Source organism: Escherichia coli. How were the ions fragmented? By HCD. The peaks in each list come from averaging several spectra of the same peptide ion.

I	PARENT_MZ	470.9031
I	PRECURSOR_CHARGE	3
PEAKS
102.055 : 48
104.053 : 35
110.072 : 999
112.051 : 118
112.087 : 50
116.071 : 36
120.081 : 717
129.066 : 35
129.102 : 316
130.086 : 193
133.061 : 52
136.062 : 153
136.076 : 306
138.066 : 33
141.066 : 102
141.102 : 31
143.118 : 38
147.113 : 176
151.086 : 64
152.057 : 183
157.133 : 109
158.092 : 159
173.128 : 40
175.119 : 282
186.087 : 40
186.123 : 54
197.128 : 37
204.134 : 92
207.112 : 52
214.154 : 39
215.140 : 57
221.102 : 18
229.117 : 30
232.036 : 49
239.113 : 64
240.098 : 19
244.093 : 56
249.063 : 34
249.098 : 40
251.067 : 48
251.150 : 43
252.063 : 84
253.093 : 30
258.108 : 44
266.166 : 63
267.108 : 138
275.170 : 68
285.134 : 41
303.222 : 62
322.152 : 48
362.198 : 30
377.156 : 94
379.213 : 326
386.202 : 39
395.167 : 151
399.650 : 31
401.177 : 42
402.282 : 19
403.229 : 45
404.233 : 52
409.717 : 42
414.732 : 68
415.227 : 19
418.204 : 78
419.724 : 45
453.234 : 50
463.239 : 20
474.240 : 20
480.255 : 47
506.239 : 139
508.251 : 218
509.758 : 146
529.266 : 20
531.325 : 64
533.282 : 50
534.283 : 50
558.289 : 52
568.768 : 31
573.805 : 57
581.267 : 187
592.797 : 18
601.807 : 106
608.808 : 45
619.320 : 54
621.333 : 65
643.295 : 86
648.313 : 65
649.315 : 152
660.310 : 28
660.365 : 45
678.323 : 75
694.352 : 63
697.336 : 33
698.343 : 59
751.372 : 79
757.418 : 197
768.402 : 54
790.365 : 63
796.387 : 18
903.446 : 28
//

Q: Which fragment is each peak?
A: 147.113 is y1 +K, 204.134 is y2 +G, 275.170 is y3 +A, 403.229 is y4 +Q, 506.239 is y5 +C, 643.295 is y6 +H, 322.152 is y6^2+, 790.365 is y7 +F, 903.446 is y8 +I, 267.108 is b2 +HE, 395.167 is b3 +Q, 508.251 is b4 +I, 621.333 is b5 +I, 768.402 is b6 +F, 453.234 is b7^2+ +H, 568.768 is b9^2+ +CQ, 129.102 is y1-H2O, 130.086 is y1-NH3, 186.123 is y2-H2O, 386.202 is y4-NH3, 249.098 is b2-H2O, 377.156 is b3-H2O, 751.372 is b6-NH3, 239.113 is a2, 480.255 is a4, 129.066 is int. AG, 240.098 is int. EQ-H2O, 258.108 is int. EQ, 285.134 is int. FH, 102.055 is Imm-E, 110.072 is Imm-H, 120.081 is Imm-F

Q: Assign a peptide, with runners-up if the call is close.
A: HEQIIFHCQAGK
Certainty: almost certain, 99%
Lower-ranked matches: n/a